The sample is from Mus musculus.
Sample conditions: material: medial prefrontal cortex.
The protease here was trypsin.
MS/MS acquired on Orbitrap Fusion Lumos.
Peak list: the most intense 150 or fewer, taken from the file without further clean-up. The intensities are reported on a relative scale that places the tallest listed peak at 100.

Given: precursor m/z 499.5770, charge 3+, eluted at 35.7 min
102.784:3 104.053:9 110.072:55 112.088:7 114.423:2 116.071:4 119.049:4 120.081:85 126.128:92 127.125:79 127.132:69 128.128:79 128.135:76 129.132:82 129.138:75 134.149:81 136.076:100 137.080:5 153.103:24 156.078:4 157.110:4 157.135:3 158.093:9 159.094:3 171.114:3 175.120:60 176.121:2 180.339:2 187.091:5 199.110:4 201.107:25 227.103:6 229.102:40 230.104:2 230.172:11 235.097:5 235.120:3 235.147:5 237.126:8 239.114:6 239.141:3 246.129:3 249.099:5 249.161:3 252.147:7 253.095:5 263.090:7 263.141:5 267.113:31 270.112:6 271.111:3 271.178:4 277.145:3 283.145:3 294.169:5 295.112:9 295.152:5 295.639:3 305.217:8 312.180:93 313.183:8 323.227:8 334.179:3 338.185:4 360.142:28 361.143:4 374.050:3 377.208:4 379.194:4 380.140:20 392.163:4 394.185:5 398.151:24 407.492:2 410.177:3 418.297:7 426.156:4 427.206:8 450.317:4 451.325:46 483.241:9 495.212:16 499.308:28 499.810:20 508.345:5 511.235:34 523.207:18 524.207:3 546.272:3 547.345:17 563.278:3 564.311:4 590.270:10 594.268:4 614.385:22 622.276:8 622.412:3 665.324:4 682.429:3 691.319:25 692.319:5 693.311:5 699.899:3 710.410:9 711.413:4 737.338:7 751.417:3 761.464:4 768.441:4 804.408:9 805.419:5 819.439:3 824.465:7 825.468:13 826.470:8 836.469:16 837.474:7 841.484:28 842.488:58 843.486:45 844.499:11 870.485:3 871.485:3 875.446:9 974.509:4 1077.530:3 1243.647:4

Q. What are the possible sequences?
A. PMMYVALTYDHR
Confidence: high
Other possibilities: none found

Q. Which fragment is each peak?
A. y1 = 175.120, y2 = 312.180, y3 = 427.206, y4 = 590.270, y4^2 = 295.639, y5 = 691.319, y6 = 804.408, y7 = 875.446, y8 = 974.509, b2 = 229.102, b3 = 360.142, b4 = 523.207, b5 = 622.276, b6 = 693.311, y1-H2O = 157.110, y1-NH3 = 158.093, y2-H2O = 294.169, y2-NH3 = 295.152, y3-NH3 = 410.177, a2 = 201.107, a4 = 495.212, internal-YVA = 334.179, internal-MMY = 426.156, Imm-M = 104.053, Imm-H = 110.072, Imm-R-NH3 = 112.088, Imm-Y = 136.076, Imm-Y isotope = 137.080, y1 isotope = 176.121, b2 isotope = 230.104, y2 isotope = 313.183, b3 isotope = 361.143, b4 isotope = 524.207, y5 isotope = 692.319

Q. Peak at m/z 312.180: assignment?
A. For m/z 312.180, the assignment is y2: the last 2 residues (HR), charge 1+.